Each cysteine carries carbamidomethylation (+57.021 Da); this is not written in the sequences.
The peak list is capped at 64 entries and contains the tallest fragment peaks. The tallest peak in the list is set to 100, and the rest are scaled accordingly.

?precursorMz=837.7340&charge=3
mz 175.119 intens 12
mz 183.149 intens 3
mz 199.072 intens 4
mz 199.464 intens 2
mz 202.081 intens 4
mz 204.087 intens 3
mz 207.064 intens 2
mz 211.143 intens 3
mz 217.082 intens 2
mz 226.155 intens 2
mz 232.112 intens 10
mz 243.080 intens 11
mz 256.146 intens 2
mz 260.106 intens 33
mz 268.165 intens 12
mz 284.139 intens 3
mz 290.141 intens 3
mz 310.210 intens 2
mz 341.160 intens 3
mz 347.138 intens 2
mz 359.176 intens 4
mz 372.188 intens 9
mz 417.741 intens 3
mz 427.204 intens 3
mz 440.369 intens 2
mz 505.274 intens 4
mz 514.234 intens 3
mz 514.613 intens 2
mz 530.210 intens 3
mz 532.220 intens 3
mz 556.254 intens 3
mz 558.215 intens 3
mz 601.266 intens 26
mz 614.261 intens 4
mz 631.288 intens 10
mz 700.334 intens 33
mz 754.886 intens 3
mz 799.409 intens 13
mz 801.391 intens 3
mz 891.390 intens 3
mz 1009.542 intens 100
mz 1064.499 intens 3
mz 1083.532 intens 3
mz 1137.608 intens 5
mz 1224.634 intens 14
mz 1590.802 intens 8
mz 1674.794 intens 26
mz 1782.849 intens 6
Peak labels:
175.119,y1
183.149,internal-PL-CO
202.081,internal-SN
211.143,internal-PL
232.112,a2
256.146,internal-PW-CO
260.106,b2
284.139,internal-PW
290.141,y2
310.210,internal-PLV
341.160,b3-H2O
347.138,internal-CVS
359.176,b3
372.188,internal-VSNA
427.204,y3
505.274,y9^2
514.234,y4
601.266,y5
614.261,b6-NH3
631.288,b6
700.334,y6
799.409,y7
1009.542,y9
1137.608,y10
1224.634,y11
Top hit: VCVSNAVGCGPWSQPLVVSSHDR (prob. 99%)
Precursor error: +0.3 ppm
Explained intensity: 73%
Source protein: Tyrosine-protein kinase receptor TYRO3 (TYRO3, Q06418)
Location: 394-416
Species: Homo sapiens

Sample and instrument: organism=Homo sapiens. Sample conditions: material: cerebrospinal fluid. The proteins were cleaved with trypsin. Spectrometer: Q Exactive. Multiply charged fragments may be listed at their singly charged m/z, since the data were charge-deconvoluted.